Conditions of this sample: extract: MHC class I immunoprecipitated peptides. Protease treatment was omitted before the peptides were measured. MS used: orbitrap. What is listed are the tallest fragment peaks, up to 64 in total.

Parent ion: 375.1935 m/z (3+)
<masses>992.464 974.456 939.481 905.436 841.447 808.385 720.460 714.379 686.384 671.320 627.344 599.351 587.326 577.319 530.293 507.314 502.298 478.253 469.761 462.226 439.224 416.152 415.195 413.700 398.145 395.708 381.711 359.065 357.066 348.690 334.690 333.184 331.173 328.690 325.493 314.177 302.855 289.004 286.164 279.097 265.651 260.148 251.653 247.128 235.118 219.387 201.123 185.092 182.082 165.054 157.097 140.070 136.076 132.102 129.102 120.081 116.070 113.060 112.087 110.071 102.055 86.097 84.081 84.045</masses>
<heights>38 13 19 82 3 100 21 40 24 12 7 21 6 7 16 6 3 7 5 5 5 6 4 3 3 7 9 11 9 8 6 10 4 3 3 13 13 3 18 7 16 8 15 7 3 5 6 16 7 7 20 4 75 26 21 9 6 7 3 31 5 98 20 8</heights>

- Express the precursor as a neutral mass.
  1122.559 Da, where the mass equals 3 times (m/z − 1.00728).

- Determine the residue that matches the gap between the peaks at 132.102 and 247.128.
  Taking the difference yields 115.026, in agreement with aspartate (D), residue mass 115.027.

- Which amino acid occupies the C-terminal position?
  Leucine or isoleucine (L/I).

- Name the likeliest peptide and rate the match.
  #1 SPHRVHYDL: firm

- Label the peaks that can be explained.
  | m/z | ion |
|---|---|
| 132.102 | y1 |
| 247.128 | y2 |
| 939.481 | y7 |
| 185.092 | b2 |
| 478.253 | b4 |
| 577.319 | b5 |
| 714.379 | b6 |
| 439.224 | b7++ |
| 992.464 | b8 |
| 348.690 | b6-H2O++ |
| 974.456 | b8-H2O |
| 157.097 | a2 |
| 686.384 | a6 |
| 235.118 | internal-PH |
| 279.097 | internal-YD |
| 530.293 | internal-HRVH |
| 627.344 | internal-PHRVH |
| 86.097 | immonium L/I |
| 110.071 | immonium H |
| 112.087 | immonium R-NH3 |
| 136.076 | immonium Y |